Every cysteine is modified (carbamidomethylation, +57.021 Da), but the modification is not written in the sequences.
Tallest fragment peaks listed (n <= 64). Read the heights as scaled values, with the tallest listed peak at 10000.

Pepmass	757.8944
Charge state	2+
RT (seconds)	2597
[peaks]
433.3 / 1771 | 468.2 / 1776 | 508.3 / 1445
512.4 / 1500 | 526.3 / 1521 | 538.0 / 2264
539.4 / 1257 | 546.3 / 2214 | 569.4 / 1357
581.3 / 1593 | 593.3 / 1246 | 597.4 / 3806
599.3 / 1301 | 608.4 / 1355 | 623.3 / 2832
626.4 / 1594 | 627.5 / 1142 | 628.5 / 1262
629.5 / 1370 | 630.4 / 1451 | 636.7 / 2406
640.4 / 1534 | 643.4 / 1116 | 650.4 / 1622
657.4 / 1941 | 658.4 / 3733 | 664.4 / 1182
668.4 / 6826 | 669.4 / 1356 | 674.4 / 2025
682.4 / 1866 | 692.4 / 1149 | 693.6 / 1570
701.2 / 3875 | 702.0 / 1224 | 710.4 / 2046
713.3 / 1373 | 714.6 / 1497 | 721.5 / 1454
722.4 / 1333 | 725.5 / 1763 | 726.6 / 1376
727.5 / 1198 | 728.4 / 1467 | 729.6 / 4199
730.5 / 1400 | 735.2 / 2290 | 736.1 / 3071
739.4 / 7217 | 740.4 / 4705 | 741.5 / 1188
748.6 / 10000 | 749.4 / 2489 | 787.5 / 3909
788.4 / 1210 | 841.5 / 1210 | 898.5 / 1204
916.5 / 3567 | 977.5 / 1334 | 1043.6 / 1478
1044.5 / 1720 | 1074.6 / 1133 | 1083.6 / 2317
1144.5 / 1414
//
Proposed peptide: ELQDLELQLEER
Match probability: 0.99
Runners-up: nothing close
PTMs: none
Error: +7.8 ppm
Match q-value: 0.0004
Labelled peaks: y3 = 433.3 | b4-18 = 468.2 | y4 = 546.3 | b5-18 = 581.3 | b5 = 599.3 | y5-17 = 657.4 | y5 = 674.4 | y11^2+ = 693.6 | b6-18 = 710.4 | b6 = 728.4 | prec-18^2+ = 748.6 | y6 = 787.5 | y6 M+1 = 788.4 | b7 = 841.5 | y7-18 = 898.5 | y7 = 916.5 | y9 = 1144.5

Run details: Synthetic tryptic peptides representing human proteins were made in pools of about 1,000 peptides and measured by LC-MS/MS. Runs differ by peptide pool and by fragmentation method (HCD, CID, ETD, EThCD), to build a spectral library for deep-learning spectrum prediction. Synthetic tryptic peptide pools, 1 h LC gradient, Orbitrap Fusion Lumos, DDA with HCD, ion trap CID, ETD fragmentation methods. Peptides were fragmented with CID. MS2 resolution: low (0.5 m/z tolerance). Origin: chemical peptide synthesis.